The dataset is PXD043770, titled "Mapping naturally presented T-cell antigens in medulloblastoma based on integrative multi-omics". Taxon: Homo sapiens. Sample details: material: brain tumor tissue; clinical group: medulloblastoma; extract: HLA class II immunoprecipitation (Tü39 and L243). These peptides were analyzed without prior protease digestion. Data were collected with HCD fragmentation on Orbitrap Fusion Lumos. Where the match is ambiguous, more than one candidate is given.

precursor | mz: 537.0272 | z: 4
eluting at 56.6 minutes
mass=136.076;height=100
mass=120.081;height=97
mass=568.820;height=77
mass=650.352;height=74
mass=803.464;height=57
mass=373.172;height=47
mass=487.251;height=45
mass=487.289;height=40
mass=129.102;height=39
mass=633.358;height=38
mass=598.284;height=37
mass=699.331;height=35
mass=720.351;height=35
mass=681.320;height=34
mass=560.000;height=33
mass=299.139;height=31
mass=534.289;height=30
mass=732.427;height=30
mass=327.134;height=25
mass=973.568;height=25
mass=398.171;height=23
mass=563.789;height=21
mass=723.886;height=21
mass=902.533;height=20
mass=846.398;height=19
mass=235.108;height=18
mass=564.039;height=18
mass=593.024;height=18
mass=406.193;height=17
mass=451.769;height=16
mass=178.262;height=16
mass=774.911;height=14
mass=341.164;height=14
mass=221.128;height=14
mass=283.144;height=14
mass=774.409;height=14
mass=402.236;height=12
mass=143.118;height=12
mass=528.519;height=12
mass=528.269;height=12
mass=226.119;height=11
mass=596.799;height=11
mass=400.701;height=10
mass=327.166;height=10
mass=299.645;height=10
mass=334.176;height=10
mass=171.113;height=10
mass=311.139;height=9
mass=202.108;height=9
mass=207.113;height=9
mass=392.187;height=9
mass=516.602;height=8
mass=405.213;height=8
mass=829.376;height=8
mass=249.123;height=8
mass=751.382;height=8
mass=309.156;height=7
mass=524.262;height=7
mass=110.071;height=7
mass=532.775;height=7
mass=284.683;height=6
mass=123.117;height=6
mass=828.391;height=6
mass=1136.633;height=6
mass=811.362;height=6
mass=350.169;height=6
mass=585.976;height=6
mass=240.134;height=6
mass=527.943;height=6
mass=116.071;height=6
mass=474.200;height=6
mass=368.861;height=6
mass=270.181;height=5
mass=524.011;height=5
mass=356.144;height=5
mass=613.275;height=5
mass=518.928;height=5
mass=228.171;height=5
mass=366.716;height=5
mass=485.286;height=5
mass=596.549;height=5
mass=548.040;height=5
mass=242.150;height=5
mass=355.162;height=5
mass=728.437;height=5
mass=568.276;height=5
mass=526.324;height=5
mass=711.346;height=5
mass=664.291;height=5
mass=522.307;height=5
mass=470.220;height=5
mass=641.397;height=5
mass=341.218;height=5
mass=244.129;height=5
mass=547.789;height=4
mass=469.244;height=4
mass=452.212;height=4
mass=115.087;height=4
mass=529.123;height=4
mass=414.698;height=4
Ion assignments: immonium F (120.081) | immonium Y (136.076) | int AV-CO (143.118) | int AV (171.113) | int YA-CO (207.113) | int TF-CO (221.128) | int PQ (226.119) | int VK (228.171) | int YA (235.108) | b2-H2O (240.134) | int AVA (242.150) | int KD (244.129) | int TF (249.123) | int VAV (270.181) | int FY-CO (283.144) | int YY-CO (299.139) | b5++ (299.645) | int PQT-H2O (309.156) | int FY (311.139) | int YY (327.134) | int PQT (327.166) | int YAV (334.176) | b6-H2O++ (341.164) | int AVAV (341.218) | b6++ (350.169) | b3-H2O (355.162) | b3-NH3 (356.144) | y7++ (366.716) | b3 (373.172) | int YYA (398.171) | y8++ (402.236) | int YAVA (405.213) | y4 (406.193) | b7-H2O++ (414.698) | y9++ (451.769) | b4-H2O (452.212) | b4 (470.220) | int FYY (474.200) | y10++ (487.289) | p-NH3++++ (532.775) | y5 (534.289) | y11++ (568.820) | b5 (598.284) | b10-H2O++ (613.275) | y6 (633.358) | y12++ (650.352) | b6-H2O (681.320) | b6 (699.331) | y13++ (723.886) | y7 (732.427) | y14++ (774.409) | y14++ M+1 (774.911) | y8 (803.464) | b7-H2O (828.391) | b7-NH3 (829.376) | b7 (846.398) | y9 (902.533) | y10 (973.568) | y11 (1136.633)
Potential peptides:
- KEDPQTFYYAVAVVKKDSG [confident, 99%]
Mods: none; Elemental formula: C98H149N23O31; Error: +0.3 ppm; Matched intensity: 73%; Bond coverage: 13 of 18; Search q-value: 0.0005; Protein match: Serotransferrin (TF, P02787); Observed mass: 2144.080 Da